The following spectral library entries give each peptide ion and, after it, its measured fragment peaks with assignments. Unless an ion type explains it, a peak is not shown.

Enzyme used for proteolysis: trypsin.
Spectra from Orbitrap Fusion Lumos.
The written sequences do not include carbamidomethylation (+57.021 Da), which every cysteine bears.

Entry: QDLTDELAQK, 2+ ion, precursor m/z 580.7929
[101.07, 21] a1,
[129.10, 36] y1-18,
[130.09, 22] y1-17,
[147.11, 37] y1,
[187.14, 8] internal LT-28,
[197.13, 7] internal LT-18,
[199.07, 9] internal TD-18,
[200.10, 24] internal AQ,
[215.14, 8] internal LT,
[216.10, 18] a2,
[217.08, 10] internal TD,
[226.08, 25] b2-18,
[227.06, 17] b2-17,
[244.09, 43] b2,
[257.16, 18] y2-18,
[258.14, 41] y2-17,
[275.17, 33] y2,
[313.19, 10] internal LAQ,
[339.17, 10] b3-18,
[340.15, 13] b3-17,
[346.13, 15] internal TDE,
[346.21, 48] y3,
[357.18, 14] b3,
[358.16, 13] internal DEL,
[441.20, 30] b4-17,
[459.21, 7] internal LTDE,
[459.29, 32] y4,
[555.24, 18] b5-18,
[570.32, 7] y5-18,
[588.33, 43] y5,
[684.28, 22] b6-18,
[703.36, 85] y6,
[797.36, 26] b7-18,
[804.41, 100] y7,
[868.40, 26] b8-18,
[917.49, 43] y8
Probability: 99%